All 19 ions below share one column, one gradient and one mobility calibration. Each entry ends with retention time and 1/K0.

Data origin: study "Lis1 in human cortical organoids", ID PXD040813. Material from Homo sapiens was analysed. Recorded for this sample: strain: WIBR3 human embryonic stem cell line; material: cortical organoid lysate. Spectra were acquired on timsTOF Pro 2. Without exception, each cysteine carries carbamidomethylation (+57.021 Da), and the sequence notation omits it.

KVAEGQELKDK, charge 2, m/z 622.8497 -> 1/K0 0.907, RT 3.9 min
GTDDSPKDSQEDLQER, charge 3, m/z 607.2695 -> 1/K0 0.790, RT 12.3 min
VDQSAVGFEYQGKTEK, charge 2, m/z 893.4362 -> 1/K0 1.136, RT 26.3 min
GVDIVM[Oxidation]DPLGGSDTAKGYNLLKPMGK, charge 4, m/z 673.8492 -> 1/K0 0.876, RT 61.0 min
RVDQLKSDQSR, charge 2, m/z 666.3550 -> 1/K0 0.915, RT 3.7 min
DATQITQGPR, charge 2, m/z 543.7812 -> 1/K0 0.817, RT 16.2 min
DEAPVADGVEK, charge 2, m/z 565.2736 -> 1/K0 0.833, RT 18.6 min
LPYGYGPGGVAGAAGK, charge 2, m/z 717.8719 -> 1/K0 0.951, RT 38.6 min
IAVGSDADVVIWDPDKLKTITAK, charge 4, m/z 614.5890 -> 1/K0 0.844, RT 64.4 min
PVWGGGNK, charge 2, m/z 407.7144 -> 1/K0 0.701, RT 10.6 min
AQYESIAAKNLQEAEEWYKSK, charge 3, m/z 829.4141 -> 1/K0 1.027, RT 57.0 min
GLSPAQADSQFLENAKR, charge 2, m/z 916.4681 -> 1/K0 1.148, RT 40.9 min
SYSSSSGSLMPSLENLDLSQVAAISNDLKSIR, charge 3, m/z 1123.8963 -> 1/K0 1.056, RT 95.6 min
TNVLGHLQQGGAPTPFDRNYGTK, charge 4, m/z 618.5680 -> 1/K0 0.889, RT 45.6 min
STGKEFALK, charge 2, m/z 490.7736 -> 1/K0 0.821, RT 11.4 min
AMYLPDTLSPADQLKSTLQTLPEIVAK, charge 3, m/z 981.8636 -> 1/K0 1.080, RT 92.2 min
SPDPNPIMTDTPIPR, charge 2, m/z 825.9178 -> 1/K0 1.030, RT 51.4 min
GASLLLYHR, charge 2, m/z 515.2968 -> 1/K0 0.849, RT 29.3 min
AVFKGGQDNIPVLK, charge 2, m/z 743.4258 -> 1/K0 0.982, RT 40.7 min